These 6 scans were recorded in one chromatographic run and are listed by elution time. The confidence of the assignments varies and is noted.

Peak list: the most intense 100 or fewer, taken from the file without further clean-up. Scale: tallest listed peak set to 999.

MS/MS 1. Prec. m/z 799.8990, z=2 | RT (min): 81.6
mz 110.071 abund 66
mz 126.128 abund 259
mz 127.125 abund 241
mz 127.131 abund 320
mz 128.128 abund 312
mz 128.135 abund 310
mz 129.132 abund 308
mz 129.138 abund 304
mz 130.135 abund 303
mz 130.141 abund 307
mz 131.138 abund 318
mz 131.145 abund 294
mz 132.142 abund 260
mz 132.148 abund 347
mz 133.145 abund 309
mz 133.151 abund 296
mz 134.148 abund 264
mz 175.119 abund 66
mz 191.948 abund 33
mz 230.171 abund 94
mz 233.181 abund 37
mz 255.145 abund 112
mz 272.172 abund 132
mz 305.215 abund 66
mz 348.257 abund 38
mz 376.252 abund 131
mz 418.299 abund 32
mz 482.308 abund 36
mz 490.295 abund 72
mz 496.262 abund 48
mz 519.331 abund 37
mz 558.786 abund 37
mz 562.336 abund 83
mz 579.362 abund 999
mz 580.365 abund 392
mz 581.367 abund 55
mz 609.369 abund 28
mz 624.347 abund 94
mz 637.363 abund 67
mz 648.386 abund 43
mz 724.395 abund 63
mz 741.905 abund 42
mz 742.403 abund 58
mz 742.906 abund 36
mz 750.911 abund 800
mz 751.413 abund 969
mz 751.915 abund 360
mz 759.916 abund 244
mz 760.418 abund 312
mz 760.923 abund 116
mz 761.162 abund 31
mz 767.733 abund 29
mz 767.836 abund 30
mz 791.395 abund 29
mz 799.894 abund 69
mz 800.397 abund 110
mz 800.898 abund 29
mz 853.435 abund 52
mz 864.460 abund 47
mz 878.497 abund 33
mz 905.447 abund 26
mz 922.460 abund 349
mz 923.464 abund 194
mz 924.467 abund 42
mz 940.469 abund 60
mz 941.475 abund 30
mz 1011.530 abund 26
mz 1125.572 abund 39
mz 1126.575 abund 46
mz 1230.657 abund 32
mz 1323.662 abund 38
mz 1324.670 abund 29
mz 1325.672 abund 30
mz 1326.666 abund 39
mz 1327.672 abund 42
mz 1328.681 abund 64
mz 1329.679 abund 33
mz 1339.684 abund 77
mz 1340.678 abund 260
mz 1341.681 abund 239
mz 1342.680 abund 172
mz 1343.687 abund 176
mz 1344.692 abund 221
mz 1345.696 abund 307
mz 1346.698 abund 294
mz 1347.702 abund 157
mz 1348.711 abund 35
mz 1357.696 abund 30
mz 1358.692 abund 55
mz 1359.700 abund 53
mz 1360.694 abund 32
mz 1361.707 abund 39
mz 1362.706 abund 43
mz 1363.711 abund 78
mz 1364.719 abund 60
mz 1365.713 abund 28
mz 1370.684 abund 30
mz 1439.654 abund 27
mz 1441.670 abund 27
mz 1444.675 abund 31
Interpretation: [TMTpro]-ANFSES[Phospho]PPLPR (99%)
Identified fragments: 175.119 = y1, 272.172 = y2, 482.308 = y4, 579.362 = y5, 376.252 = b1, 490.295 = b2, 637.363 = b3, 724.395 = b4, 853.435 = b5, 255.145 = y2-NH3, 562.336 = y5-NH3, 648.386 = y6-H3PO4, 864.460 = y8-H3PO4, 1011.530 = y9-H3PO4, 1125.572 = y10-H3PO4, 922.460 = b6-H3PO4, 348.257 = a1, 609.369 = a3, 750.911 = precursor-H3PO4^2, 799.894 = precursor^2, 305.215 = tag ion, 126.128 = tag reporter, 127.125 = tag reporter, 127.131 = tag reporter, 128.128 = tag reporter, 128.135 = tag reporter, 129.132 = tag reporter, 129.138 = tag reporter, 130.135 = tag reporter, 130.141 = tag reporter, 131.138 = tag reporter, 131.145 = tag reporter, 132.142 = tag reporter, 132.148 = tag reporter, 133.145 = tag reporter, 133.151 = tag reporter, 134.148 = tag reporter, 580.365 = y5 13C, 581.367 = y5 13C2, 751.413 = precursor-H3PO4^2 13C, 751.915 = precursor-H3PO4^2 13C2, 800.397 = precursor^2 13C, 800.898 = precursor^2 13C2, 923.464 = b6-H3PO4 13C, 924.467 = b6-H3PO4 13C2, 1126.575 = y10-H3PO4 13C

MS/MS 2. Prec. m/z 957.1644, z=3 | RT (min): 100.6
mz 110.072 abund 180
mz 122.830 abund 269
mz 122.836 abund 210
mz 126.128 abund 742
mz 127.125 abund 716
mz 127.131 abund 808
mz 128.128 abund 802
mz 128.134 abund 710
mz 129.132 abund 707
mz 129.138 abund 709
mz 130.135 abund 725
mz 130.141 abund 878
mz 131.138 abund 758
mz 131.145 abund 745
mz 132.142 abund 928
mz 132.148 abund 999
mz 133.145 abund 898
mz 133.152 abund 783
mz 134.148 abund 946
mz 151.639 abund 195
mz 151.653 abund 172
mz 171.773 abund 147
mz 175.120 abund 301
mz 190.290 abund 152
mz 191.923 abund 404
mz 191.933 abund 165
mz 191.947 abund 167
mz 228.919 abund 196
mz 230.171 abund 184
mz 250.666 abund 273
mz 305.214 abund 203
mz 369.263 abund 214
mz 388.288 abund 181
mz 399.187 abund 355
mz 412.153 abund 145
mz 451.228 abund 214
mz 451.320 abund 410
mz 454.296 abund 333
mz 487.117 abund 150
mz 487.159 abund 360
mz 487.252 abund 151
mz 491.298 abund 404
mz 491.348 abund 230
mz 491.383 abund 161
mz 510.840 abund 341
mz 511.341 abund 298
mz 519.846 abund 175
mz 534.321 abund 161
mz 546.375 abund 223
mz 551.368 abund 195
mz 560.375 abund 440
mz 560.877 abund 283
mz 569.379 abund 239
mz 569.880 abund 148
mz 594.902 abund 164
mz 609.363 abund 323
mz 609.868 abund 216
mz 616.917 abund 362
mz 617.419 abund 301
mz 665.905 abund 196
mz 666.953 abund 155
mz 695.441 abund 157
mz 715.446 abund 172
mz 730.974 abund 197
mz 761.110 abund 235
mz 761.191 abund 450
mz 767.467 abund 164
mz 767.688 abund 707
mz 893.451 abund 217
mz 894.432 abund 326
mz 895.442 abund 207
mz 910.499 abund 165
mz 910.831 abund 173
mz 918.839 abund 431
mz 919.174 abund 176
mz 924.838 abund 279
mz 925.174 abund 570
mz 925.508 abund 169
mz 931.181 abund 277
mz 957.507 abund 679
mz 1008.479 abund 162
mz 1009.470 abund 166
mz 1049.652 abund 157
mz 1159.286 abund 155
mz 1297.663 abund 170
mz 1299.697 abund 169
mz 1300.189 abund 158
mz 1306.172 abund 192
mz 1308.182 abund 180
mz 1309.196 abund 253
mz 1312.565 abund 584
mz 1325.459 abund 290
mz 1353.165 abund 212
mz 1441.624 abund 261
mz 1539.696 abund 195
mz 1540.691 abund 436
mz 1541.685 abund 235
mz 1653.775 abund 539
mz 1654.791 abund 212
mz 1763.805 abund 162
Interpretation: [TMTpro]-K[TMTpro]TS[Phospho]LVIVESTDDQSQVFER (90%); or [TMTpro]-K[TMTpro]T[Phospho]SLVIVESTDDQSQVFER (5%)
The fragments leave the site open.
Identified fragments for the leading candidate: 175.120 = y1, 451.228 = y3, 893.451 = y7, 1008.479 = y8, 1539.696 = y13, 369.263 = b1^2, 609.363 = b5^2, 665.905 = b6^2, 715.446 = b7^2, 454.296 = b3-H3PO4^2, 510.840 = b4-H3PO4^2, 560.375 = b5-H3PO4^2, 616.917 = b6-H3PO4^2, 730.974 = b8-H3PO4^2, 305.214 = tag ion, 126.128 = tag reporter, 127.125 = tag reporter, 127.131 = tag reporter, 128.128 = tag reporter, 128.134 = tag reporter, 129.132 = tag reporter, 129.138 = tag reporter, 130.135 = tag reporter, 130.141 = tag reporter, 131.138 = tag reporter, 131.145 = tag reporter, 132.142 = tag reporter, 132.148 = tag reporter, 133.145 = tag reporter, 133.152 = tag reporter, 134.148 = tag reporter, 511.341 = b4-H3PO4^2 13C, 560.877 = b5-H3PO4^2 13C, 609.868 = b5^2 13C, 617.419 = b6-H3PO4^2 13C

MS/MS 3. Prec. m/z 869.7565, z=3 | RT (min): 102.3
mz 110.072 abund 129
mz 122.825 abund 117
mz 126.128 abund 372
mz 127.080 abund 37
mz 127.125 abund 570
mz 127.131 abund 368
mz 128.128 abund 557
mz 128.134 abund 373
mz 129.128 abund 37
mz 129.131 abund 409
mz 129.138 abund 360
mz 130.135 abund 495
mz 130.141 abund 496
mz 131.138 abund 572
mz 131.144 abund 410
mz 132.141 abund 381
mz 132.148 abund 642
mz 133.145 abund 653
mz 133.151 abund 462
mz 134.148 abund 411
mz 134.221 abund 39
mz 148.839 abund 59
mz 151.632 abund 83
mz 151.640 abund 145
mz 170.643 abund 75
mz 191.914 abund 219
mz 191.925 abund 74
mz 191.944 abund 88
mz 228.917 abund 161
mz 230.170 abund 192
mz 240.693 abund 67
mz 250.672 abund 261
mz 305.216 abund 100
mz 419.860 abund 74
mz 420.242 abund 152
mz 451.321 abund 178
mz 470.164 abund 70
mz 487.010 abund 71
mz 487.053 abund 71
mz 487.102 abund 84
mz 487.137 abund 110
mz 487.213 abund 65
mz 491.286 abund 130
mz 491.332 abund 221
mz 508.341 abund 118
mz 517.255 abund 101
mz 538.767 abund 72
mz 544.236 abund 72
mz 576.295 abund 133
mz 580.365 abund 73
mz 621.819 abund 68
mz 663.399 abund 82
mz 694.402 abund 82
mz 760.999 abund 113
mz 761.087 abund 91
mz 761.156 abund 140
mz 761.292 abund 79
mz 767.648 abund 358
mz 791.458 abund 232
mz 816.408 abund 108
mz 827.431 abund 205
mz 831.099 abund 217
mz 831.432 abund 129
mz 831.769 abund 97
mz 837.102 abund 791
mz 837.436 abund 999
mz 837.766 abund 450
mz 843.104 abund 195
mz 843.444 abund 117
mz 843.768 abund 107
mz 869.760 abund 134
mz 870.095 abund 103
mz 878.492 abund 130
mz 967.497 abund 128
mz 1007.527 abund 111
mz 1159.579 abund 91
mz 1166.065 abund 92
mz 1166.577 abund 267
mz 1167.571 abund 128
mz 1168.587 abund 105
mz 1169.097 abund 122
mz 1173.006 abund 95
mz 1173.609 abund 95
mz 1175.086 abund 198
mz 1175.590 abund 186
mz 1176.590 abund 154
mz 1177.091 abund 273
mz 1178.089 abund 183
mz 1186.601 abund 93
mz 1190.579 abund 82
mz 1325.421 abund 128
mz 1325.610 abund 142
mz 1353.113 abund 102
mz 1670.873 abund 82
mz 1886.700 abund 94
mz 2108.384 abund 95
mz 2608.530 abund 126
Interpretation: [TMTpro]-DSS[Phospho]WRDLLGGEESPGEGK[TMTpro] (80%); or [TMTpro]-DS[Phospho]SWRDLLGGEESPGEGK[TMTpro] (20%)
The fragments leave the site open.
Identified fragments for the leading candidate: 451.321 = y1, 508.341 = y2, 694.402 = y4, 791.458 = y5, 878.492 = y6, 1007.527 = y7, 967.497 = y15^2, 420.242 = b1, 576.295 = b3-H3PO4, 517.255 = b6-H3PO4^2, 816.408 = b12-H3PO4^2, 837.102 = precursor-H3PO4^3, 869.760 = precursor^3, 305.216 = tag ion, 126.128 = tag reporter, 127.125 = tag reporter, 127.131 = tag reporter, 128.128 = tag reporter, 128.134 = tag reporter, 129.128 = tag reporter, 129.131 = tag reporter, 129.138 = tag reporter, 130.135 = tag reporter, 130.141 = tag reporter, 131.138 = tag reporter, 131.144 = tag reporter, 132.141 = tag reporter, 132.148 = tag reporter, 133.145 = tag reporter, 133.151 = tag reporter, 134.148 = tag reporter, 837.436 = precursor-H3PO4^3 13C, 837.766 = precursor-H3PO4^3 13C2, 870.095 = precursor^3 13C

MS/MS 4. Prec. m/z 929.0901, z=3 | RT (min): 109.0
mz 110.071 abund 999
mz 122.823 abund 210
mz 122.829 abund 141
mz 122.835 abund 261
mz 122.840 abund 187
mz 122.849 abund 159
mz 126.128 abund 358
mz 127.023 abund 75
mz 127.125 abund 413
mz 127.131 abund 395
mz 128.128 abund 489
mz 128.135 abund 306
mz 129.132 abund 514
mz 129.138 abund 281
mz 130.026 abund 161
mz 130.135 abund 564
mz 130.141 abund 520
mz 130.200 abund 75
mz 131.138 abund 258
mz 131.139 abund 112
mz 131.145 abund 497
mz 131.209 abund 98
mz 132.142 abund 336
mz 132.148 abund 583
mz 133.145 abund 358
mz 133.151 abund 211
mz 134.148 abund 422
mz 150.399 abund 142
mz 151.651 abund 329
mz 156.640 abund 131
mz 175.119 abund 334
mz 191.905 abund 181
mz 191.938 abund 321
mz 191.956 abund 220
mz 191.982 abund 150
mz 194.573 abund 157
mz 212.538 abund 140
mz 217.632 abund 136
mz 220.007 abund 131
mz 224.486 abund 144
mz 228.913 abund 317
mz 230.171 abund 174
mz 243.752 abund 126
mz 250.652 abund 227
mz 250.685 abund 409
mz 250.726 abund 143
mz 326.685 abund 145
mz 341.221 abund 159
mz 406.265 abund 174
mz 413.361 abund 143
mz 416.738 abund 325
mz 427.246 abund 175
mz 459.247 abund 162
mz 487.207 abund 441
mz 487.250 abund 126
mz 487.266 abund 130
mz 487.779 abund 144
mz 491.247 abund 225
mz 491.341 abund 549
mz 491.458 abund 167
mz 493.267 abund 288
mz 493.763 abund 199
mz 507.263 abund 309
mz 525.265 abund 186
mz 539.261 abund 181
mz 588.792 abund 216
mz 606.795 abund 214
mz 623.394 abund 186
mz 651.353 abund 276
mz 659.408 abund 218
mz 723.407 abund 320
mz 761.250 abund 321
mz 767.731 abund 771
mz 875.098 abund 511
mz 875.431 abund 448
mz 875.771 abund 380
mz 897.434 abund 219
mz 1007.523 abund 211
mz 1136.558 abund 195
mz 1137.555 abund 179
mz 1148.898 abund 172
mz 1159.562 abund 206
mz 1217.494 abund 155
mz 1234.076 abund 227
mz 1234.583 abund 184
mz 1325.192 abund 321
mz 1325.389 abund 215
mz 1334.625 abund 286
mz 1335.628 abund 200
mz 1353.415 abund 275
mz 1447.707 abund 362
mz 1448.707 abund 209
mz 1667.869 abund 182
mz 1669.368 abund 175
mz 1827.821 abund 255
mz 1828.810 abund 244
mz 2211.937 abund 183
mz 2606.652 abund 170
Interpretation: [TMTpro]-TVM[Oxidation]AHGC[Carbamidomethyl]YLS[Phospho]EEELNIFSER (95%)
Identified fragments: 175.119 = y1, 651.353 = y5, 1007.523 = y8, 1136.558 = y9, 406.265 = b1, 723.407 = b4, 459.247 = b6^2, 539.261 = b7^2, 1334.625 = y11-H3PO4, 1447.707 = y12-H3PO4, 1827.821 = y15-H3PO4, 659.408 = b4-CH4SO, 341.221 = int. LNI, 110.071 = Imm-H, 126.128 = tag reporter, 127.125 = tag reporter, 127.131 = tag reporter, 128.128 = tag reporter, 128.135 = tag reporter, 129.132 = tag reporter, 129.138 = tag reporter, 130.135 = tag reporter, 130.141 = tag reporter, 131.138 = tag reporter, 131.139 = tag reporter, 131.145 = tag reporter, 132.142 = tag reporter, 132.148 = tag reporter, 133.145 = tag reporter, 133.151 = tag reporter, 134.148 = tag reporter, 1137.555 = y9 13C, 1335.628 = y11-H3PO4 13C, 1448.707 = y12-H3PO4 13C, 1828.810 = y15-H3PO4 13C

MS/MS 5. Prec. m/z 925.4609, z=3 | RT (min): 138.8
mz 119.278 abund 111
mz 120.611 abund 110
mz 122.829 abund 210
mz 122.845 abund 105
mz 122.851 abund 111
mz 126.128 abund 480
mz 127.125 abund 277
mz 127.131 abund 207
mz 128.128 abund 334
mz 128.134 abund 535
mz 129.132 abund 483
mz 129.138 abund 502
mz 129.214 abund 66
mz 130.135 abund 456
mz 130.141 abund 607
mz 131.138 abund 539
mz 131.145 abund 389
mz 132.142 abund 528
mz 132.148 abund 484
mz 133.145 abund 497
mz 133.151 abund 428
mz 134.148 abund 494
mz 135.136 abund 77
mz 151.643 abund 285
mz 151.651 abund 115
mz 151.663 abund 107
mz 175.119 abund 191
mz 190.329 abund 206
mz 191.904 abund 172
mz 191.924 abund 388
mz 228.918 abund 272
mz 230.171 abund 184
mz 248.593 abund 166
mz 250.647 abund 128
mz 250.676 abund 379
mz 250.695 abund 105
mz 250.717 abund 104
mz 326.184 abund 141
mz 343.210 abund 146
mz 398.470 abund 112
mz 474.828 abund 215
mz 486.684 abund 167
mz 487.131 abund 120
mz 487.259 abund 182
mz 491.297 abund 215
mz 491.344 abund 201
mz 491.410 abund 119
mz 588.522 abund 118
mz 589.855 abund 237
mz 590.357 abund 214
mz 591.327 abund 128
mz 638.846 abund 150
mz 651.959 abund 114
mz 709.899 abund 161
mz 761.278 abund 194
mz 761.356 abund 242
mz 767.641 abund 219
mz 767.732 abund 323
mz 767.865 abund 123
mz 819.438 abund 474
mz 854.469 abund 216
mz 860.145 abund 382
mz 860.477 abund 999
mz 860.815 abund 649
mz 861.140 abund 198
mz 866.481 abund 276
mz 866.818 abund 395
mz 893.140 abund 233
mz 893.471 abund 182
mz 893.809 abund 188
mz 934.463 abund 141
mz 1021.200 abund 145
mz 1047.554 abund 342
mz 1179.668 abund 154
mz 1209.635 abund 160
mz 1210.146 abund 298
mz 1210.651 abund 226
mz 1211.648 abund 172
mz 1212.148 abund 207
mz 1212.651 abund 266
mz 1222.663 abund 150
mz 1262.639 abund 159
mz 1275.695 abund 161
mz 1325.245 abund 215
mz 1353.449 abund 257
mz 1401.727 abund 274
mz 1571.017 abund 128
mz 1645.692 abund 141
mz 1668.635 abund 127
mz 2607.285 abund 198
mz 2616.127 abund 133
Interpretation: [TMTpro]-K[TMTpro]GSIS[Phospho]DGS[Phospho]NILDEVTFPAR (45%); or [TMTpro]-K[TMTpro]GS[Phospho]ISDGS[Phospho]NILDEVTFPAR (40%)
The fragments leave the site open.
Identified fragments for the leading candidate: 175.119 = y1, 343.210 = y3, 591.327 = y5, 819.438 = y7, 934.463 = y8, 1047.554 = y9, 638.846 = b6^2, 326.184 = y3-NH3, 589.855 = b6-H3PO4^2, 126.128 = tag reporter, 127.125 = tag reporter, 127.131 = tag reporter, 128.128 = tag reporter, 128.134 = tag reporter, 129.132 = tag reporter, 129.138 = tag reporter, 130.135 = tag reporter, 130.141 = tag reporter, 131.138 = tag reporter, 131.145 = tag reporter, 132.142 = tag reporter, 132.148 = tag reporter, 133.145 = tag reporter, 133.151 = tag reporter, 134.148 = tag reporter, 590.357 = b6-H3PO4^2 13C

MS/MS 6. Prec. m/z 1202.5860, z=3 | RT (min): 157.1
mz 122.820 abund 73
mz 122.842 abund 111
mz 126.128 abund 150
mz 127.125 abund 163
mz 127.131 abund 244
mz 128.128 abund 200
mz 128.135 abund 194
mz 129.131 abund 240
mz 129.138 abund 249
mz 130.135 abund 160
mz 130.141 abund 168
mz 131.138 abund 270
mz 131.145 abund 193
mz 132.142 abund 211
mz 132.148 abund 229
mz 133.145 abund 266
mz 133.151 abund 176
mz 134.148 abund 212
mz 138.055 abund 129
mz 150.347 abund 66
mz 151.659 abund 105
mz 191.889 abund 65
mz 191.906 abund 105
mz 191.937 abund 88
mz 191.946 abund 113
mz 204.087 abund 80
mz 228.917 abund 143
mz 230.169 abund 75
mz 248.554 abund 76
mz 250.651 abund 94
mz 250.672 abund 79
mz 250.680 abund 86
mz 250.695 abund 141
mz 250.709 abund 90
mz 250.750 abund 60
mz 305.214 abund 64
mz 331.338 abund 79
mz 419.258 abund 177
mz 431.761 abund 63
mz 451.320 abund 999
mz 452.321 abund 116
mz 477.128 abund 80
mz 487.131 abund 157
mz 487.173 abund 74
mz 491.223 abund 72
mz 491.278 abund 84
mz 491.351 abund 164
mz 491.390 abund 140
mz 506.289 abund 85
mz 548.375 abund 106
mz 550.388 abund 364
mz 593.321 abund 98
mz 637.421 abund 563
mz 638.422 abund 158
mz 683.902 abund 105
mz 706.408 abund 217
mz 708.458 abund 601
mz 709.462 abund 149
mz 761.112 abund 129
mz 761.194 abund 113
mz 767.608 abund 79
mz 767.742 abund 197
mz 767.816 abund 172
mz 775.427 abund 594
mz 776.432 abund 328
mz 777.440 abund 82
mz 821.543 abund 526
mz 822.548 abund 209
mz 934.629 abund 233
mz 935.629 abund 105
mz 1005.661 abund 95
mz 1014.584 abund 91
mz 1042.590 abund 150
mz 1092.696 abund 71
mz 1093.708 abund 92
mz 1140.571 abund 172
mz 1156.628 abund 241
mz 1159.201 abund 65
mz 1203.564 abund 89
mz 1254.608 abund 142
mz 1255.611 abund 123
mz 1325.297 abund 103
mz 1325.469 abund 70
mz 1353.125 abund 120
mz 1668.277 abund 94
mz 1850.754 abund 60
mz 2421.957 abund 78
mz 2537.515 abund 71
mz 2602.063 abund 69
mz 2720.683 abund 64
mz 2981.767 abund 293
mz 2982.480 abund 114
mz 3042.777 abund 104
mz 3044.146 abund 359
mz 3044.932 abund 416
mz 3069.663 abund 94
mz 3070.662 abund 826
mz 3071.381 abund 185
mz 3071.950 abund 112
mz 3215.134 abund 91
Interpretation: [TMTpro]-NSSLS[Phospho]PGLNTS[Phospho]NGDGSETETTSAILASVK[TMTpro] (30%); or [TMTpro]-NSSLS[Phospho]PGLNTSNGDGS[Phospho]ETETTSAILASVK[TMTpro] (25%); or [TMTpro]-NSSLS[Phospho]PGLNTSNGDGSET[Phospho]ETTSAILASVK[TMTpro] (15%); or [TMTpro]-NSSLS[Phospho]PGLNTSNGDGSETET[Phospho]TSAILASVK[TMTpro] (10%)
The fragments leave the site open.
Identified fragments for the leading candidate: 451.320 = y1, 550.388 = y2, 637.421 = y3, 708.458 = y4, 821.543 = y5, 934.629 = y6, 1005.661 = y7, 1092.696 = y8, 419.258 = b1, 506.289 = b2, 593.321 = b3, 706.408 = b4, 1140.571 = b8, 1254.608 = b9, 775.427 = b5-H3PO4, 1042.590 = b8-H3PO4, 1156.628 = b9-H3PO4, 305.214 = tag ion, 126.128 = tag reporter, 127.125 = tag reporter, 127.131 = tag reporter, 128.128 = tag reporter, 128.135 = tag reporter, 129.131 = tag reporter, 129.138 = tag reporter, 130.135 = tag reporter, 130.141 = tag reporter, 131.138 = tag reporter, 131.145 = tag reporter, 132.142 = tag reporter, 132.148 = tag reporter, 133.145 = tag reporter, 133.151 = tag reporter, 134.148 = tag reporter, 452.321 = y1 13C, 638.422 = y3 13C, 709.462 = y4 13C, 776.432 = b5-H3PO4 13C, 777.440 = b5-H3PO4 13C2, 822.548 = y5 13C, 935.629 = y6 13C, 1093.708 = y8 13C, 1255.611 = b9 13C

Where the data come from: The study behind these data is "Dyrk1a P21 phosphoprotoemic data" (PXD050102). Sample origin: Mus musculus. Sample details: material: whole brain; time: postnatal day 21; extract: phosphopeptide immunoaffinity enrichment. The proteins underwent trypsin digestion. Data were collected with HCD fragmentation on Orbitrap Fusion.